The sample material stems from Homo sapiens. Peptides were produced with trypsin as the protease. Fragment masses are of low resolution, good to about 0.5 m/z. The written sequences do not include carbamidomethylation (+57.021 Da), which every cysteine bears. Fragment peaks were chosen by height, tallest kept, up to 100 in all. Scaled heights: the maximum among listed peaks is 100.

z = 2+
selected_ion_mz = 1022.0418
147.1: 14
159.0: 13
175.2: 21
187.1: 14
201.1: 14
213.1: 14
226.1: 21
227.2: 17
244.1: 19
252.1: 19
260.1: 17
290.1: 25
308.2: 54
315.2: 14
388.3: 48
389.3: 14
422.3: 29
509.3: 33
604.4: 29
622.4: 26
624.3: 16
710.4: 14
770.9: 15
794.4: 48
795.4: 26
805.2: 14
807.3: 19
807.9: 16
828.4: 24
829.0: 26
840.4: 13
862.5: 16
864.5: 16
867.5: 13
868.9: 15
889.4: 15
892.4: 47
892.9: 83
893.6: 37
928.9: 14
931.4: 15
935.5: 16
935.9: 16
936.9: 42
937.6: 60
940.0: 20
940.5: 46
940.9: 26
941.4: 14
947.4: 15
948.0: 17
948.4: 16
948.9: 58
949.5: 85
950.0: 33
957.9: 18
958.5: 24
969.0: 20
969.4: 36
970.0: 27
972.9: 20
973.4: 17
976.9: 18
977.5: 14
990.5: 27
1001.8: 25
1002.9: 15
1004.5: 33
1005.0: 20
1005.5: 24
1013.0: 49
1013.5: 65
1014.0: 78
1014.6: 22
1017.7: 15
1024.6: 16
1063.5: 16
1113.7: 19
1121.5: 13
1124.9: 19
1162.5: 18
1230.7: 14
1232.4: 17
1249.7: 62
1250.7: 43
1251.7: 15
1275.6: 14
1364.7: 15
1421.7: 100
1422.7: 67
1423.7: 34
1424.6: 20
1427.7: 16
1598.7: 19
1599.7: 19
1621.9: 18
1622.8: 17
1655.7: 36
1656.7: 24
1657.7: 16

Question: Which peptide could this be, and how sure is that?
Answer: GIHNSIGDYRWQLDKIK - 99%

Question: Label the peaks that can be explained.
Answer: {"147.1": "y1", "159.0": "imm W", "260.1": "y2", "290.1": "b3-H2O", "308.2": "b3", "388.3": "y3", "389.3": "y3 13C", "422.3": "b4", "509.3": "b5", "604.4": "b6-H2O", "622.4": "b6", "794.4": "b8", "795.4": "b8 13C", "892.4": "b15^2", "936.9": "y15^2", "948.9": "b16^2", "1013.5": "parent-H2O^2", "1113.7": "b10", "1249.7": "y9", "1250.7": "y9 13C", "1364.7": "y10", "1421.7": "y11", "1422.7": "y11 13C", "1427.7": "b12", "1621.9": "y13", "1622.8": "y13 13C", "1655.7": "b14", "1656.7": "b14 13C"}

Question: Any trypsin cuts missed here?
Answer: It contains 2, located after R10 and K15.